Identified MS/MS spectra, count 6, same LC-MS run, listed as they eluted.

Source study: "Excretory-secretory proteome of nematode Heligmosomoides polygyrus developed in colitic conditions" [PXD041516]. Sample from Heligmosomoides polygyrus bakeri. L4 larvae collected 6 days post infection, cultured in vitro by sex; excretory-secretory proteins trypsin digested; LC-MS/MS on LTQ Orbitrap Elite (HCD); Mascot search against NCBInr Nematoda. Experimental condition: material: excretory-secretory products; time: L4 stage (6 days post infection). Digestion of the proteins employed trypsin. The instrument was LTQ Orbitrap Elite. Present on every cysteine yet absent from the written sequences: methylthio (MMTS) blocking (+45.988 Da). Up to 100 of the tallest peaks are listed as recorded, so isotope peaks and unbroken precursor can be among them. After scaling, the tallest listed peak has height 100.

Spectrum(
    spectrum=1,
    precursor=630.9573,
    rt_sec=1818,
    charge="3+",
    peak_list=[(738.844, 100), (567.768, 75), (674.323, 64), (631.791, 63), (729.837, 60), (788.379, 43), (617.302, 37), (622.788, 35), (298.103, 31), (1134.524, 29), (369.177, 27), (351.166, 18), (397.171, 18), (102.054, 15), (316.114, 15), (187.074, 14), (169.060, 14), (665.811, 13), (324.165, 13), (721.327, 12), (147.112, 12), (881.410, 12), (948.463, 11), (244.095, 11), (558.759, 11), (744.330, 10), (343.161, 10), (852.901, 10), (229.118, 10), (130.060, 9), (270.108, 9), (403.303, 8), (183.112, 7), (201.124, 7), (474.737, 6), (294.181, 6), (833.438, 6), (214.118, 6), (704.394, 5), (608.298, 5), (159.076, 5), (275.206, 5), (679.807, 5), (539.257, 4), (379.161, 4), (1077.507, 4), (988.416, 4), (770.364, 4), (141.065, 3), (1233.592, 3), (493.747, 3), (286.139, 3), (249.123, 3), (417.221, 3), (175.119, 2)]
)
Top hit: EGEVENVGEDEDADKKK
ID confidence: 99%
Other contenders: none close
Modified residues: none
Calculated monoisotopic mass: 1889.8490 Da
Matched intensity: 74%
Bond coverage: 14 of 16
Species: Heligmosomoides polygyrus
Fragment annotation:
a1: 102.05
y1: 147.11
a2: 159.08
b2-H2O: 169.06
b2: 187.07
int(EV-CO): 201.12
int(NV): 214.12
int(EV): 229.12
int(EN): 244.10
y2: 275.21
int(GEV): 286.14
b3-H2O: 298.10
b3: 316.11
int(VEN): 343.16
b4-H2O: 397.17
y3: 403.30
y7²⁺: 417.22
y8²⁺: 474.74
y9²⁺: 539.26
y10-H2O²⁺: 558.76
y10²⁺: 567.77
y11-H2O²⁺: 608.30
y11²⁺: 617.30
y12-NH3²⁺: 665.81
y12²⁺: 674.32
y6: 704.39
y13-H2O²⁺: 729.84
y13²⁺: 738.84
y14²⁺: 788.38
y7: 833.44
y15²⁺: 852.90
y16²⁺: 881.41
y8: 948.46
y9: 1077.51
y10: 1134.52
y11: 1233.59

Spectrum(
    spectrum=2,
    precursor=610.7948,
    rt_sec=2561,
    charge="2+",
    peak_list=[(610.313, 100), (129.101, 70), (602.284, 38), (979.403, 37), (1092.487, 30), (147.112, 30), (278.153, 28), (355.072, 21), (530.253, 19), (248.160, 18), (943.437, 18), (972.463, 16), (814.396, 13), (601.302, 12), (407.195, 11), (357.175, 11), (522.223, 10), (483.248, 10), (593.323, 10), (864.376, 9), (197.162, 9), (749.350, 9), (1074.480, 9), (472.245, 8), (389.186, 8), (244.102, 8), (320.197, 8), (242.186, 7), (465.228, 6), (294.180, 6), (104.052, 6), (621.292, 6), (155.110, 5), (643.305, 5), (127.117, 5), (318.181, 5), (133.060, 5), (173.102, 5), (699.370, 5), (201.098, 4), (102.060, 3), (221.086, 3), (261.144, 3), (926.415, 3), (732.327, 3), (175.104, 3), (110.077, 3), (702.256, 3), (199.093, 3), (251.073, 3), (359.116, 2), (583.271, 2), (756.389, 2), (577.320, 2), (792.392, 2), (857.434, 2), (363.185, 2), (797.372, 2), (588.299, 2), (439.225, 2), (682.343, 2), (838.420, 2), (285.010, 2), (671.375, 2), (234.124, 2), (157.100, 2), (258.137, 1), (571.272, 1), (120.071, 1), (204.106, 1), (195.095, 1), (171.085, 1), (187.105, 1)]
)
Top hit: KLDDQVDEMK
ID confidence: 99%
Other contenders: none close
Modified residues: none
Calculated monoisotopic mass: 1219.5755 Da
Matched intensity: 52%
Bond coverage: 9 of 9
Species: Heligmosomoides polygyrus
Fragment annotation:
immonium M: 104.05
y1-H2O: 129.10
y1: 147.11
b2: 242.19
y2: 278.15
y3-H2O: 389.19
y3: 407.20
b4: 472.25
y4: 522.22
b5-NH3: 583.27
precursor-NH3²⁺: 602.28
y5: 621.29
a6: 671.38
b6-NH3: 682.34
b6: 699.37
y6-NH3: 732.33
y6: 749.35
b7-NH3: 797.37
b7: 814.40
y7: 864.38
b8-NH3: 926.42
b8: 943.44
y8: 979.40
b9: 1074.48
y9: 1092.49

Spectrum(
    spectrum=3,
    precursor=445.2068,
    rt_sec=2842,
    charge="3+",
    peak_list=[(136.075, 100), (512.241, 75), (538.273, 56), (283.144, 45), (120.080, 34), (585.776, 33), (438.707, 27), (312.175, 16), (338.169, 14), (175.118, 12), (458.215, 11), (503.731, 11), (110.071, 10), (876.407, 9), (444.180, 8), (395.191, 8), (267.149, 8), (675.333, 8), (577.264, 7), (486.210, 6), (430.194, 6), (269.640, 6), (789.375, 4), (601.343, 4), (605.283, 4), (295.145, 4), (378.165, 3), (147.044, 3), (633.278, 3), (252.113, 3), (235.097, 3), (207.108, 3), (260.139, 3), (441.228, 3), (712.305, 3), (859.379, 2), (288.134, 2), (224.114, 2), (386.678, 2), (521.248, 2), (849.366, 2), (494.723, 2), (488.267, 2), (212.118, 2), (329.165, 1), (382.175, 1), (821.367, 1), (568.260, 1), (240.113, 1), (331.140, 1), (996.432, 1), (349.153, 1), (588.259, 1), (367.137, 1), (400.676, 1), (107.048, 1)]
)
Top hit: YFFSNHPEHR
ID confidence: 99%
Other contenders: none close
Modified residues: none
Calculated monoisotopic mass: 1332.6000 Da
Matched intensity: 88%
Bond coverage: 8 of 9
Species: Heligmosomoides polygyrus
Fragment annotation:
immonium H: 110.07
immonium F: 120.08
immonium Y: 136.08
y1: 175.12
int(FF-CO): 267.15
y4²⁺: 269.64
a2: 283.14
int(FF): 295.15
y2: 312.18
y5-H2O²⁺: 329.17
int(FSN-H2O): 331.14
y5²⁺: 338.17
int(FSN): 349.15
int(FFS): 382.18
y6-NH3²⁺: 386.68
y6²⁺: 395.19
y7-NH3²⁺: 430.19
y7²⁺: 438.71
int(FSNH): 486.21
y8-NH3²⁺: 503.73
y8²⁺: 512.24
y4-NH3: 521.25
y4: 538.27
y9-NH3²⁺: 577.26
y9²⁺: 585.78
y5: 675.33
y6: 789.38
y7-NH3: 859.38
y7: 876.41

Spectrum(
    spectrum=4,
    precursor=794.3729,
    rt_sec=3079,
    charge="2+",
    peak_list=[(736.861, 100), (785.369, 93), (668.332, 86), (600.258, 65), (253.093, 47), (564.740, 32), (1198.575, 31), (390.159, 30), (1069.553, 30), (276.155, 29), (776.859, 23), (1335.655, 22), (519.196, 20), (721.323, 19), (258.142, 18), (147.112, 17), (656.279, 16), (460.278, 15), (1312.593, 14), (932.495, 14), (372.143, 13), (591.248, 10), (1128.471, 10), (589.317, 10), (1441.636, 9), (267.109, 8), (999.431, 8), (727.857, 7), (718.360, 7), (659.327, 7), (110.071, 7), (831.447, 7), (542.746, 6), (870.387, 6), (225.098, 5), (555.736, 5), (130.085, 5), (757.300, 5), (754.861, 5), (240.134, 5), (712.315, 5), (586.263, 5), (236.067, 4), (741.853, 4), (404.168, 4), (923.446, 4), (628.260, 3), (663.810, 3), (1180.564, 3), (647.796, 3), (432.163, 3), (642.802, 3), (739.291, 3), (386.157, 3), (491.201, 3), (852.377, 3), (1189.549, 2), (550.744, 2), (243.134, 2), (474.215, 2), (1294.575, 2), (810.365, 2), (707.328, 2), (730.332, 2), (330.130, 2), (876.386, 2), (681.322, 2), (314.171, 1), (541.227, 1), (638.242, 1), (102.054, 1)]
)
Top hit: DHHEHTLEEALEK
ID confidence: 99%
Other contenders: none close
Modified residues: none
Calculated monoisotopic mass: 1586.7325 Da
Matched intensity: 83%
Bond coverage: 11 of 12
Species: Heligmosomoides polygyrus
Fragment annotation:
immonium E: 102.05
immonium H: 110.07
y1-NH3: 130.09
y1: 147.11
a2: 225.10
int(LE): 243.13
b2: 253.09
y2-H2O: 258.14
int(HE): 267.11
y2: 276.16
int(EAL): 314.17
int(EEA): 330.13
b3-H2O: 372.14
int(HHE-H2O): 386.16
int(HHE): 404.17
y4: 460.28
a4: 491.20
b4: 519.20
int(HHEH): 541.23
b9-H2O²⁺: 555.74
b9²⁺: 564.74
y5: 589.32
b10-H2O²⁺: 591.25
b10²⁺: 600.26
b5-H2O: 638.24
b11-H2O²⁺: 647.80
y11-H2O²⁺: 659.33
y11²⁺: 668.33
b12-H2O²⁺: 712.32
y6: 718.36
b12²⁺: 721.32
y12-H2O²⁺: 727.86
y12²⁺: 736.86
b6-H2O: 739.29
b6: 757.30
precursor-H2O²⁺: 785.37
y7: 831.45
b7-H2O: 852.38
b7: 870.39
y8: 932.50
b8: 999.43
y9: 1069.55
b9: 1128.47
b11-H2O: 1294.58
b11: 1312.59
y11: 1335.66
b12: 1441.64

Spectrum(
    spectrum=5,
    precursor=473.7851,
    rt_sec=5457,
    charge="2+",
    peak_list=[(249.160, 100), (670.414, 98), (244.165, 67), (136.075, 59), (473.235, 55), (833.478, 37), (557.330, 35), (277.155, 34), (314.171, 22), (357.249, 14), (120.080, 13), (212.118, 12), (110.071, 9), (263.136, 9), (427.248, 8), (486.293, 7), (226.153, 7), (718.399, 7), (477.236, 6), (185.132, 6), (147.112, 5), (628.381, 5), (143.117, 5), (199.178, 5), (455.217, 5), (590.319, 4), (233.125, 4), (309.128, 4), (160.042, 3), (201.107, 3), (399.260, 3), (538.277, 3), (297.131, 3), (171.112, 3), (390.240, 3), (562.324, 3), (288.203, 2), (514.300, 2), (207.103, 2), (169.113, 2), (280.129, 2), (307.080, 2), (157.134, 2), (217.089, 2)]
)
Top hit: LYLAELPK
ID confidence: 99%
Other contenders: none close
Modified residues: none
Calculated monoisotopic mass: 945.5535 Da
Matched intensity: 74%
Bond coverage: 7 of 7
Species: Heligmosomoides polygyrus
Fragment annotation:
immonium Y: 136.08
y1: 147.11
y2-H2O: 226.15
y2: 244.17
a2: 249.16
b2: 277.16
int(LAE): 314.17
y3: 357.25
b3: 390.24
int(YLAE): 477.24
y4: 486.29
y5: 557.33
a5: 562.32
b5: 590.32
y6: 670.41
y7: 833.48

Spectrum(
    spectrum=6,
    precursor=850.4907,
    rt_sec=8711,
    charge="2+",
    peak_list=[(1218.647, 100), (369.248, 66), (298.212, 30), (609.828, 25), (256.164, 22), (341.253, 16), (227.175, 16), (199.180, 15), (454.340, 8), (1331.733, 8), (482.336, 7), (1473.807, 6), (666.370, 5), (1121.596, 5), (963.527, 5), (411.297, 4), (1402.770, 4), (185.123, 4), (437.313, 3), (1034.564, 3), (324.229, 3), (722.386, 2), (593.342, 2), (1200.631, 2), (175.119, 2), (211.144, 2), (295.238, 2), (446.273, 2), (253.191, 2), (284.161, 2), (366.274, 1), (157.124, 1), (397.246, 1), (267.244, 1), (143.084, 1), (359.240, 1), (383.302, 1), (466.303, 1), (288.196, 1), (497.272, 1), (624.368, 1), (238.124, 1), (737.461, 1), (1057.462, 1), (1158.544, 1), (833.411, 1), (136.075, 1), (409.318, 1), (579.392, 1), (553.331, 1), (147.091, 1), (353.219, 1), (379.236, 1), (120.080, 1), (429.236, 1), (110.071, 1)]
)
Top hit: LIAALPSALQEFSAIR
ID confidence: 99%
Other contenders: none close
Modified residues: none
Calculated monoisotopic mass: 1698.9669 Da
Matched intensity: 92%
Bond coverage: 12 of 15
Species: Heligmosomoides polygyrus
Fragment annotation:
immonium F: 120.08
y1: 175.12
a2: 199.18
int(LP): 211.14
b2: 227.18
int(IAA): 256.16
b3: 298.21
a4: 341.25
int(AALP): 353.22
y3: 359.24
b4: 369.25
y4: 446.27
a5: 454.34
b5: 482.34
int(PSALQ): 497.27
b6: 579.39
y5: 593.34
y11²⁺: 609.83
y12²⁺: 666.37
y6: 722.39
b8: 737.46
y7-NH3: 833.41
y8: 963.53
y9: 1034.56
y10: 1121.60
y11-H2O: 1200.63
y11: 1218.65
y12: 1331.73
y13: 1402.77
y14: 1473.81